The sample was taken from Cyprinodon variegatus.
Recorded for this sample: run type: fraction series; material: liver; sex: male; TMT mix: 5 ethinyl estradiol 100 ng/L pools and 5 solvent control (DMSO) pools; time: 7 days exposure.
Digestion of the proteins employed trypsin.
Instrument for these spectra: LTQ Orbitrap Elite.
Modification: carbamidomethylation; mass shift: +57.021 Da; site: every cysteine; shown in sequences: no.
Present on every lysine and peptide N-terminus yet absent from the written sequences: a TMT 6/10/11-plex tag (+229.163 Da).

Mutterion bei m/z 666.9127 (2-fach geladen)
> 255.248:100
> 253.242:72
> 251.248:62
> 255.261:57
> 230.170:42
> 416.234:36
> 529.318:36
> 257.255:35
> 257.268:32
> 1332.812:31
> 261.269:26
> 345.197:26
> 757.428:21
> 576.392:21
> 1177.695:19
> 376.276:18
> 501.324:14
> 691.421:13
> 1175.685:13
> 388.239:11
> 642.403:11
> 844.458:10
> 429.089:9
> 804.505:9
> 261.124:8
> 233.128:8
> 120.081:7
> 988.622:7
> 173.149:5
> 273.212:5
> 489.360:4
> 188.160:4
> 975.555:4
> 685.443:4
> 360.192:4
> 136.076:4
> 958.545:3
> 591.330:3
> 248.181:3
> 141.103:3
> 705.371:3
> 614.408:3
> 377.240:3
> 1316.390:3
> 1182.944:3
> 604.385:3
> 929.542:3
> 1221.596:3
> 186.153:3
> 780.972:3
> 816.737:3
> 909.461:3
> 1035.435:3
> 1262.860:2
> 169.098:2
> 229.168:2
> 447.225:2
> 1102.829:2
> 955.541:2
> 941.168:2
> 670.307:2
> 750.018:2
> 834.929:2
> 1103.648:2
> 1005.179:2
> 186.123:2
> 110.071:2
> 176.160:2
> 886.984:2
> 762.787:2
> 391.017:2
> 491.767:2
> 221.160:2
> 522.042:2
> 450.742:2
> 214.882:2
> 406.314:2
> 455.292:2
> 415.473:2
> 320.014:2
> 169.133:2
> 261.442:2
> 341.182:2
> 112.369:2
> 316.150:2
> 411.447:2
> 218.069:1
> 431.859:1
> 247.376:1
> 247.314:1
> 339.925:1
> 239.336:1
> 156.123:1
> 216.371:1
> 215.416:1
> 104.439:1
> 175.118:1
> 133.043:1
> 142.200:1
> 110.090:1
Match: DALIDSLK
Match confidence: 99%
Elemental formula: C54[13C]8H107N11[15N]2O18 | Calculated monoisotopic mass: 1331.8066 Da | Matched intensity: 34% | Bond coverage: 7 of 7 | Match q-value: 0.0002 | Stretches of unproven order: none
Annotation:
m/z 230.170: tag ion
m/z 316.150: int IDS
m/z 345.197: b1+
m/z 376.276: y1+
m/z 388.239: a2+
m/z 416.234: b2+
m/z 489.360: y2+
m/z 501.324: a3+
m/z 529.318: b3+
m/z 576.392: y3+
m/z 614.408: a4+
m/z 642.403: b4+
m/z 691.421: y4+
m/z 757.428: b5+
m/z 804.505: y5+
m/z 844.458: b6+
m/z 988.622: y7+
m/z 1332.812: p+